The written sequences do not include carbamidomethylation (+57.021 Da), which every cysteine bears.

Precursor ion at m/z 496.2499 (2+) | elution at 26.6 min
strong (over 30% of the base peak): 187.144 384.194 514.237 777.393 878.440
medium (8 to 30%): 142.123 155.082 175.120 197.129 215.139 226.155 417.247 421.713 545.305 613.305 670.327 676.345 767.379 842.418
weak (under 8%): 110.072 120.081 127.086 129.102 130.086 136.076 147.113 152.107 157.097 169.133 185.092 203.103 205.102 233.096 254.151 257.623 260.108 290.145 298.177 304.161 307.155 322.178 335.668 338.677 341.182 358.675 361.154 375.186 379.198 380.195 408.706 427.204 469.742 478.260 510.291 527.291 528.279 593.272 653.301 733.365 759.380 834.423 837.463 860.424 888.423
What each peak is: 175.120: y(1) | 290.145: y(2) | 427.204: y(3) | 514.237: y(4) | 257.623: y(4)^2 | 613.305: y(5) | 307.155: y(5)^2 | 670.327: y(6) | 335.668: y(6)^2 | 767.379: y(7) | 384.194: y(7)^2 | 322.178: b(3) | 379.198: b(4) | 478.260: b(5) | 653.301: y(6)-NH3 | 375.186: y(7)-H2O^2 | 304.161: b(3)-H2O | 197.129: a(2) | 254.151: int(PGV) | 341.182: int(PGVS) | 593.272: int(PGVSHD) | 110.072: imm H
First choice: (-17.03)-QLPGVSHDR
Reliability: 90%
Chemical formula: C42H66N14O14 | Error: -3.1 ppm | Bond coverage: 7 of 8 | Taxon: Mus musculus | Neutral mass: 990.485 Da
Likely interfering peptide: ITTMQLER (2+, m/z 496.27): 215.139: b(2) | 417.247: y(3) | 545.305: y(4) | 676.345: y(5) | 777.393: y(6) | 878.440: y(7)

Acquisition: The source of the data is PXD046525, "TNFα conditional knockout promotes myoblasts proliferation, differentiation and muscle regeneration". Sample: Mus musculus. Sample details: material: primary myoblasts; genotype: floxed control (Tnf flox); time: 2 days differentiation; extract: cytoplasmic protein fraction. Digestion protease: trypsin. Precursors were fragmented using HCD; instrument: Orbitrap Exploris 480.